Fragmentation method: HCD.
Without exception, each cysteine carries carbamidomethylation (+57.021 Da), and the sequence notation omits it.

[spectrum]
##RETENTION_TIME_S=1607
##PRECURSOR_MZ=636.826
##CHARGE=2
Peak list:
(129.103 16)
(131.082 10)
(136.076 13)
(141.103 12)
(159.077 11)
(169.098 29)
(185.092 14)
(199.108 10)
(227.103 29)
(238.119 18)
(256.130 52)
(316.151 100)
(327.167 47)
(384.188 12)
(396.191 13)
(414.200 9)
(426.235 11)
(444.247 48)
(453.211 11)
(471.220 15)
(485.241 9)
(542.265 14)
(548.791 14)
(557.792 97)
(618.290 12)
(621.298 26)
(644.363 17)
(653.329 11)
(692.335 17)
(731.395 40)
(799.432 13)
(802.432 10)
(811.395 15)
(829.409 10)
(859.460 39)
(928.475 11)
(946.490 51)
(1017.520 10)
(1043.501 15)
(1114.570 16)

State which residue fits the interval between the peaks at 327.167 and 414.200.
Measured gap 87.033 versus residue mass 87.032: a match to serine (S).

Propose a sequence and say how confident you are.
- ASPASGASSIKPEA | 0.99

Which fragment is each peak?
y3 (316.151); y4 (444.247); y6 (644.363); y7 (731.395); y8 (802.432); y9 (859.460); y10 (946.490); y11 (1017.520); y12 (1114.570); y12(2+) (557.792); b2 (159.077); b3 (256.130); b4 (327.167); b5 (414.200); b6 (471.220); b7 (542.265); b10 (829.409); y4-H2O (426.235); y10-H2O (928.475); y12-H2O(2+) (548.791); b3-H2O (238.119); b5-H2O (396.191); b6-H2O (453.211); b10-H2O (811.395); a2 (131.082); PA-CO internal (141.103); PA internal (169.098); SP internal (185.092); PE-CO internal (199.108); PE internal (227.103); PASGA internal (384.188)

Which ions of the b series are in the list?
b2, b3, b4, b5, b6, b7 and b10.